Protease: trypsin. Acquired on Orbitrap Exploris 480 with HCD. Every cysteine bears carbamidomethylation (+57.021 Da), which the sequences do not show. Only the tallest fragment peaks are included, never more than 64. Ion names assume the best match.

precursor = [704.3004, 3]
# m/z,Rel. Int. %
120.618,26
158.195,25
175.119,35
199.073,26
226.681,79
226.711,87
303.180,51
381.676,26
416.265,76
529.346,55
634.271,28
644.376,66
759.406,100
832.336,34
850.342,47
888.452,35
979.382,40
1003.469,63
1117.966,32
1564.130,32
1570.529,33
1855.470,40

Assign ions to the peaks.
175.119 = y1 +R; 303.180 = y2 +Q; 416.265 = y3 +L; 529.346 = y4 +L; 644.376 = y5 +D; 759.406 = y6 +D; 888.452 = y7 +E; 1003.469 = y8 +D; 634.271 = b6; 850.342 = b8 +ES; 979.382 = b9 +E; 832.336 = b8-H2O

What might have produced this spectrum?
KTSSDDESEEDEDDLLQR [99%]

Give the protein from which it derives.
U3 small nucleolar RNA-associated protein 18 homolog (UTP18, Q9Y5J1), residues 203 to 220.

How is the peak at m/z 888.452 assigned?
m/z 888.452 is identified as y7, representing the last 7 residues (EDDLLQR), charge 1+.

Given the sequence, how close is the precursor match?
That is an error of -1.3 ppm, since the calculated m/z is 704.3013.

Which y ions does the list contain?
y1, y2, y3, y4, y5, y6, y7 and y8.